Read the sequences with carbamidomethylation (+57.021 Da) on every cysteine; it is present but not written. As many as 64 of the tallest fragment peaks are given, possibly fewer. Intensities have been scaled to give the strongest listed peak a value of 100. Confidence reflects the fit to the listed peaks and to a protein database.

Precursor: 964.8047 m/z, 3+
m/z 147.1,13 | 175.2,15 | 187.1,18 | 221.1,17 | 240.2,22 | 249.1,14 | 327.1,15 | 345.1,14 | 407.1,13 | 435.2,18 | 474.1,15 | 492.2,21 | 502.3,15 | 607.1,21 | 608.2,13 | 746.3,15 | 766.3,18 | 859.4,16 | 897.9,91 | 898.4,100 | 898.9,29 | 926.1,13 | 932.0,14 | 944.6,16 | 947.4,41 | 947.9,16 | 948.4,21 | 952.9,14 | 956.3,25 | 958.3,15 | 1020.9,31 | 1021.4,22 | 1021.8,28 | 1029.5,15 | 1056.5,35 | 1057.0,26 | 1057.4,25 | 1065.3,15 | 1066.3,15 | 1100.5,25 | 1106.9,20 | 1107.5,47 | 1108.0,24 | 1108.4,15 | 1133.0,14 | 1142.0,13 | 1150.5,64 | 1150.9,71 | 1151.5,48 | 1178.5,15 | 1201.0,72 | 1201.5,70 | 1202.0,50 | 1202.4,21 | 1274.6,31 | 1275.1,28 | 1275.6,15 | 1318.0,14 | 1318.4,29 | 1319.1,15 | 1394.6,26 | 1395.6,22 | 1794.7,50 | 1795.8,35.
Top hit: VSASFTSTAM(ox)VPETTHEAAVIDEDVLR
P(correct): 0.99
PTMs: oxidation on M10
Theoretical neutral mass: 2891.3859 Da
Intensity explained: 45%
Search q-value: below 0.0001
Source protein: RING-type E3 ubiquitin-protein ligase PPIL2 (Ppil2, Q9D787)
Organism: Mus musculus
Residues whose order the peaks leave open: P12-E17, D22-E23, D24-L26
Marked peaks: y16^2 = 898.4, y22^2 = 1201.0, y21^2 = 1150.9, y16 = 1794.7, y20^2 = 1107.5, y17^2 = 947.4, y19^2 = 1056.5, y16 13C = 1795.8, y23^2 = 1274.6, y18^2 = 1020.9, y24^2 = 1318.4, y10 = 1100.5, b3-H2O = 240.2, b5 = 492.2, b2 = 187.1, y7 = 859.4, y6 = 746.3, b4-H2O = 327.1, y8 = 958.3, y1 = 175.2, y9 = 1029.5, b5-H2O = 474.1, y4 = 502.3, y26^3 = 932.0, b4 = 345.1

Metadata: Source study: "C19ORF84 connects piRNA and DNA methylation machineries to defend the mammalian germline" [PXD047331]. Taxon: Mus musculus. The peptides result from digestion with trypsin. Instrument and fragmentation method: Orbitrap Fusion Lumos, HCD. MS2 resolution: low (0.5 m/z tolerance).